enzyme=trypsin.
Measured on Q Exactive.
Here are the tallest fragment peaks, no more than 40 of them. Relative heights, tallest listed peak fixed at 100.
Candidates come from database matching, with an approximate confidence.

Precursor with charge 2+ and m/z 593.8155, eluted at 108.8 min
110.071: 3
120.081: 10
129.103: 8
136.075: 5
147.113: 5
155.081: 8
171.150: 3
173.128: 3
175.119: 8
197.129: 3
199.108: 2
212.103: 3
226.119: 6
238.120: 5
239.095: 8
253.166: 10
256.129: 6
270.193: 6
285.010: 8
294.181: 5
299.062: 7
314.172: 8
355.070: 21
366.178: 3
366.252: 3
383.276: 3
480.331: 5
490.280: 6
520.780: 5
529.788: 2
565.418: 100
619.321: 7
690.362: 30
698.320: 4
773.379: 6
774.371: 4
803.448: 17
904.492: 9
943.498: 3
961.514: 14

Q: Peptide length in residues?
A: It has 12 residues.

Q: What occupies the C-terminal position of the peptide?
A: R, that is, arginine.

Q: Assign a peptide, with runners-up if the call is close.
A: AGPGTIAEAMIR (0.99)

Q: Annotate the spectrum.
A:
690.362: y6
803.448: y7
961.514: y9
904.492: y8
175.119: y1
314.172: IAE internal
619.321: y5
226.119: b3
490.280: y4
256.129: PGT internal
270.193: y2-H2O
238.120: PGT-H2O internal
520.780: y10-H2O(2+)
366.178: b5-H2O
943.498: y9-H2O
212.103: GPG internal
529.788: y10(2+)

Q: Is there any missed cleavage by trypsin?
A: No site was missed.

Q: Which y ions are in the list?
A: y1, y4, y5, y6, y7, y8, y9 and y10.

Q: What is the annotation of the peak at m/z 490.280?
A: Peak at m/z 490.280, assigned y4: the last 4 residues (AMIR), charge 1+.

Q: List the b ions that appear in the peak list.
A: b3.